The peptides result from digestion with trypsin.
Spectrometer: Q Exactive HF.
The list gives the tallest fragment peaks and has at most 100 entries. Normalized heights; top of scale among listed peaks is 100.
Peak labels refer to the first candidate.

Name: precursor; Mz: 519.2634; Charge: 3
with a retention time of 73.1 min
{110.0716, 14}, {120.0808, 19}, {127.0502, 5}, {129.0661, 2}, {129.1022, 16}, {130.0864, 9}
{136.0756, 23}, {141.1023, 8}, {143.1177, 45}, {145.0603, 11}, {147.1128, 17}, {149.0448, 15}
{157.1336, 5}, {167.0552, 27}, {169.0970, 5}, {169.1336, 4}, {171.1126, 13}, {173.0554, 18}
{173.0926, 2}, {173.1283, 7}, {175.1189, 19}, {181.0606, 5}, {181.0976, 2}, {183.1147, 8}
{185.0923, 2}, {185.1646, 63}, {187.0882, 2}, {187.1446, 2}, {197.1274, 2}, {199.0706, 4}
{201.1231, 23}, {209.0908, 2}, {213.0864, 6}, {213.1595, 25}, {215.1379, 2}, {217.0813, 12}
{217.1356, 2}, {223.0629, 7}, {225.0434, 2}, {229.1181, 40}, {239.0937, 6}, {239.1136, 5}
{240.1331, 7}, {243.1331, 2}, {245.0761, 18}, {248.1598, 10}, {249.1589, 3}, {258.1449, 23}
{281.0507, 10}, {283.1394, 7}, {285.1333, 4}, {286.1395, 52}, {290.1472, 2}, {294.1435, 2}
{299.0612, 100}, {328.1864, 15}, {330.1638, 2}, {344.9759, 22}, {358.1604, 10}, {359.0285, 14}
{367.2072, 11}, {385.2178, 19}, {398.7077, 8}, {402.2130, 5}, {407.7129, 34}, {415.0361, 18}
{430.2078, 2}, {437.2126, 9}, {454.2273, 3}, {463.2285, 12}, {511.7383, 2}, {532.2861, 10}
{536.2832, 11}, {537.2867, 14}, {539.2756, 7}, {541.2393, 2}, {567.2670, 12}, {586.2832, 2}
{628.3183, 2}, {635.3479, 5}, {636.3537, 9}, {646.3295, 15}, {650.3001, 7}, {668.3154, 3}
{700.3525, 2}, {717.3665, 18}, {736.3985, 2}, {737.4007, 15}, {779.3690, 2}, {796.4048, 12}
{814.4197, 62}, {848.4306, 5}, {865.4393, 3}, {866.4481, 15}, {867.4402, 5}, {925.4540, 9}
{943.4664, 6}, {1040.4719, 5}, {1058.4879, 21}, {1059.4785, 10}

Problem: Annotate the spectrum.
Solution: 147.11 is y1, 248.16 is y2, 532.29 is y4, 646.33 is y5, 717.37 is y6, 814.42 is y7, 407.71 is y7(2+), 943.47 is y8, 1058.49 is y9, 173.06 is b2, 286.14 is b3, 129.10 is y1-H2O, 130.09 is y1-NH3, 367.21 is y3-H2O, 628.32 is y5-H2O, 796.40 is y7-H2O, 398.71 is y7-H2O(2+), 925.45 is y8-H2O, 463.23 is y8-H2O(2+), 1040.47 is y9-H2O, 145.06 is a2, 258.14 is a3, 283.14 is internal PAN, 328.19 is internal VLD, 358.16 is internal LDE, 430.21 is internal PANF, 567.27 is internal PANFH, 668.32 is internal PANFHT, 110.07 is imm(H), 120.08 is imm(F), 249.16 is y2 M+1, 1059.48 is y9 M+1

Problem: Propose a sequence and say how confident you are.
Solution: DGLVLDEPANFHTK [99%]

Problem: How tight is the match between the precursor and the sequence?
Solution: The expected m/z is 519.2632, making the error +0.4 ppm.

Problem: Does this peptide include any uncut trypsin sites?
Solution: It has none.

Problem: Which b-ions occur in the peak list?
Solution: b2 and b3.